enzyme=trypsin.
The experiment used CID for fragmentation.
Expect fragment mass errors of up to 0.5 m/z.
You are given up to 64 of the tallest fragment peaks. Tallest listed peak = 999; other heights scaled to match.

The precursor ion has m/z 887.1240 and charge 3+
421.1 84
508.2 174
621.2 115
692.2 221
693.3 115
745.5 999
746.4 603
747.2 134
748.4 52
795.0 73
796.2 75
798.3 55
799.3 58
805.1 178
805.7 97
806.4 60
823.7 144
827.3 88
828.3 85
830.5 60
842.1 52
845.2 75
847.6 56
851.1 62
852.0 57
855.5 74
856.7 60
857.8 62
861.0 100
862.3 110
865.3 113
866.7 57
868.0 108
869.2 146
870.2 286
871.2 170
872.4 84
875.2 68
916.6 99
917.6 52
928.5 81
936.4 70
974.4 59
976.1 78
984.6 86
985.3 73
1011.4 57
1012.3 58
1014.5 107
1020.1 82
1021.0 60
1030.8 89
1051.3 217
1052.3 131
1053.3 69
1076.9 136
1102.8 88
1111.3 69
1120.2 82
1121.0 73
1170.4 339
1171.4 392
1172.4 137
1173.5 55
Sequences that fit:
#1 DKEDILNWGVPNNIDMIALSFVR 0.99
Elemental formula: C119H187N31O36S
Precursor mass error: +1.0 ppm
Explained intensity: 44%
Residues the ladder does not order: D1-N7, P11-I14, M16-I17, F21-R23
What each peak is: 421.1 [y3], 508.2 [y4], 621.2 [y5], 692.2 [y6], 693.3 [y6 isotope], 745.5 [y13^2+], 795.0 [y14^2+], 805.1 [b14^2+ or y7], 823.7 [y15^2+], 862.3 [b15^2+], 916.6 [y16^2+], 936.4 [y8], 984.6 [b17^2+], 1014.5 [b8], 1020.1 [b18^2+], 1051.3 [y9], 1052.3 [y9 isotope], 1076.9 [b19^2+], 1120.2 [b20^2+], 1170.4 [b10]